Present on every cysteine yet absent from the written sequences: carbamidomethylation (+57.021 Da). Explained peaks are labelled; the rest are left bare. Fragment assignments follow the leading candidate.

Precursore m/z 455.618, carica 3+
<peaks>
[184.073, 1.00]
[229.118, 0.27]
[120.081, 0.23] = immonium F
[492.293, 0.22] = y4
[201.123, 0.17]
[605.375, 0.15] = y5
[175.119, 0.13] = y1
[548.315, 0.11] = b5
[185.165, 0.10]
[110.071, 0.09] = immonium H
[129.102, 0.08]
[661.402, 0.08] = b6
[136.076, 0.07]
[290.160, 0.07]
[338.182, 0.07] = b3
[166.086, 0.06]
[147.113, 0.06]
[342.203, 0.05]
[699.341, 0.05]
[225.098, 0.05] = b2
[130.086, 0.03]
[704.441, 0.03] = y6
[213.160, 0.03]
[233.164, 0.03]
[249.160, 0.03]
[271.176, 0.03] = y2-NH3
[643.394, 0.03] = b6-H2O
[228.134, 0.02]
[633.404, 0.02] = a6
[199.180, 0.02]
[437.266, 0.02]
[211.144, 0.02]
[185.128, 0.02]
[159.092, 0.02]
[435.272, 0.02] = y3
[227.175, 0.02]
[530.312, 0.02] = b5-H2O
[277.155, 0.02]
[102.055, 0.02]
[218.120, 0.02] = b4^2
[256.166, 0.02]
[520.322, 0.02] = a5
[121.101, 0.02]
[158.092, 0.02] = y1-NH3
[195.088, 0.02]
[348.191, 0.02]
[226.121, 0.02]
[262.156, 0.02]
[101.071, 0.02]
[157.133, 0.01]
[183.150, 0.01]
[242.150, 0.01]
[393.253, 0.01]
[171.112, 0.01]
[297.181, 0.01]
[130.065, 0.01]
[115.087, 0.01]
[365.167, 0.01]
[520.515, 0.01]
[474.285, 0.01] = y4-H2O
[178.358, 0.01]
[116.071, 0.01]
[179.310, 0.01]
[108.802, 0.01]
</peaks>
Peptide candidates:
1. HSLPLLVLGFIR 99%
Molecular formula: C66H109N17O14
Calculated monoisotopic mass: 1363.8340 Da
Explained intensity: 34%
Cleavages seen: 9 of 11
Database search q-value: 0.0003
Stretches of unproven order: H1-S2, F10-I11

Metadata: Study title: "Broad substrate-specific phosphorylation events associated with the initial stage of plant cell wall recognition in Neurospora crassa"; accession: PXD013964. Taxonomy: Neurospora crassa. Sample details: strain: FGSC 2489; genotype: wild type; medium: Vogel's salts, pre-grown on 2% sucrose; treatment: glucomannodextrins; dose: 2 mM; time: 2 minute. Enzyme: trypsin. The instrument used was Q Exactive.